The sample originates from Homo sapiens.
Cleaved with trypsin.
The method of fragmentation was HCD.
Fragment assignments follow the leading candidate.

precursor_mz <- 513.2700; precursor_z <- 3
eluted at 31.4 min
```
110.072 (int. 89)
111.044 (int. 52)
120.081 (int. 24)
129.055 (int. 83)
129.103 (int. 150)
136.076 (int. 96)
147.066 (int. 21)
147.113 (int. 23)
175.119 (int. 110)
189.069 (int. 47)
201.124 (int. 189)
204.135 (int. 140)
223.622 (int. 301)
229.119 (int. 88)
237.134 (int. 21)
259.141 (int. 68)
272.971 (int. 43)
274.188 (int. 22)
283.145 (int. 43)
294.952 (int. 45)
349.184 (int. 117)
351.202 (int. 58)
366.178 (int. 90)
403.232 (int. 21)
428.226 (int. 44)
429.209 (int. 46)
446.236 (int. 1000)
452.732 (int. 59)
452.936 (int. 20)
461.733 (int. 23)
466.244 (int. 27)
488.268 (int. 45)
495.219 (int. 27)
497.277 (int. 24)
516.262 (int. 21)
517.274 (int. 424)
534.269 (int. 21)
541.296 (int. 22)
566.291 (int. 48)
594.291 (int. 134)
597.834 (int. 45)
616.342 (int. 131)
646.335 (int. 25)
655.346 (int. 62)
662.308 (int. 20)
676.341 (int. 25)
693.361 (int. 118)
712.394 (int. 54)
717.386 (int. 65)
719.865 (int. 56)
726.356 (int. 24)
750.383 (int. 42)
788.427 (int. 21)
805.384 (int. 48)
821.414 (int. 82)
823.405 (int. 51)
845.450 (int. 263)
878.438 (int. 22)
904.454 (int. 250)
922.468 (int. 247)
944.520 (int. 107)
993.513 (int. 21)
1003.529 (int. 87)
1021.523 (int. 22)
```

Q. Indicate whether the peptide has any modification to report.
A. No modification to report.

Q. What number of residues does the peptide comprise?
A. Residues: 15.

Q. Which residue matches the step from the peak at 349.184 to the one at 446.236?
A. The spacing comes out at 97.052. That corresponds to proline (P), residue mass 97.053.

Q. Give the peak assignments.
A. 446.236 = y4; 517.274 = y5; 223.622 = y4++; 845.450 = y9; 904.454 = b9-H2O; 922.468 = b9; 201.124 = a2; 594.291 = b5; 616.342 = y6; 693.361 = b6; 349.184 = y3; 175.119 = y1; 944.520 = y10; 366.178 = internal DLH; 110.072 = immonium H; 229.119 = b2; 1003.529 = b10-H2O; 821.414 = b8; 259.141 = y5++; 717.386 = y7; 655.346 = y13++; 452.732 = b9-H2O++; 719.865 = y14++; 566.291 = a5; 429.209 = y4-NH3; 597.834 = y12++; 428.226 = y4-H2O; 750.383 = b7; 495.219 = internal EDLH; 646.335 = y13-H2O++; 461.733 = b9++; 1021.523 = b10; 541.296 = y11++; 788.427 = y8; 237.134 = internal HV

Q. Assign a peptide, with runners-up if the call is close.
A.
1. VEDLHVGATVAPSSR: 0.99

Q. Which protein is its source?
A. Plasma serine protease inhibitor (SERPINA5, P05154), residues 31 to 45.

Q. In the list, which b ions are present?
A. b2, b5, b6, b7, b8, b9 and b10.

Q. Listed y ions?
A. y1, y3, y4, y5, y6, y7, y8, y9, y10, y11, y12, y13 and y14.